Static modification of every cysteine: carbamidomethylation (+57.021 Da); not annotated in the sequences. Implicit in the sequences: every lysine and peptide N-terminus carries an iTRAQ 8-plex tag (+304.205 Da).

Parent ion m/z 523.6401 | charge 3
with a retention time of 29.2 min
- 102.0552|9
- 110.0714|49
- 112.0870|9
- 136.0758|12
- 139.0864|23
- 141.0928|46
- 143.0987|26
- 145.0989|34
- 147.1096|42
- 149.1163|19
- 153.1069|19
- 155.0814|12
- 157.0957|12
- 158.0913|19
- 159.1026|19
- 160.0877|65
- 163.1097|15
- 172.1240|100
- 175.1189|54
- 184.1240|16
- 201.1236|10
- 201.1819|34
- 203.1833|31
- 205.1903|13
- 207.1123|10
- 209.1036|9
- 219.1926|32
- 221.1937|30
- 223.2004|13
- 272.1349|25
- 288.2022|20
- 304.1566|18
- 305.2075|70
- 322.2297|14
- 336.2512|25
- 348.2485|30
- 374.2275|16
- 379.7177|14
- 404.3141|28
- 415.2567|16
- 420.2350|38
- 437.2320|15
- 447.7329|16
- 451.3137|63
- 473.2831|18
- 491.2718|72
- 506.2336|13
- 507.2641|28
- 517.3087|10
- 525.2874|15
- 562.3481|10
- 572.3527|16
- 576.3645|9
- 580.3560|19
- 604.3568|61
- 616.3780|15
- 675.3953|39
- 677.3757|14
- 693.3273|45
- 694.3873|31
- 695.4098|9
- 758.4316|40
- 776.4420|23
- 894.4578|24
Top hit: DALATVNEK, 0.99
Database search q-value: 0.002
Protein: Serine protease K12H4.7 (C7M84_017816, A0A3R7PF56)
Protein positions: 215-223
Species: Penaeus vannamei
Precursor neutral mass: 1567.898 Da
Order not shown by the fragments: V6-N7
Fragment annotation: 491.2718 [b2] | 305.2075 [whole tag] | 451.3137 [y1] | 604.3568 [b3] | 758.4316 [b5-H2O] | 675.3953 [b4] | 420.2350 [b1] | 776.4420 [b5] | 580.3560 [y2] | 677.3757 [y3-NH3] | 562.3481 [y2-H2O] | 576.3645 [a3] | 102.0552 [imm(E)]

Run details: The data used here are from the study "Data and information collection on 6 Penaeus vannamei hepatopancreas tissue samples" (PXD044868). The material is from Penaeus vannamei. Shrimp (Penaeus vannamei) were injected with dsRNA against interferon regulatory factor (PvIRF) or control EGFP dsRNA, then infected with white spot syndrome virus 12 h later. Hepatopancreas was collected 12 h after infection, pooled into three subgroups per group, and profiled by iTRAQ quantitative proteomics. Recorded for this sample: material: hepatopancreas; treatment: white spot syndrome virus infection; time: 12 h post infection. Proteolytic enzyme: trypsin. Source instrument: Q Exactive HF.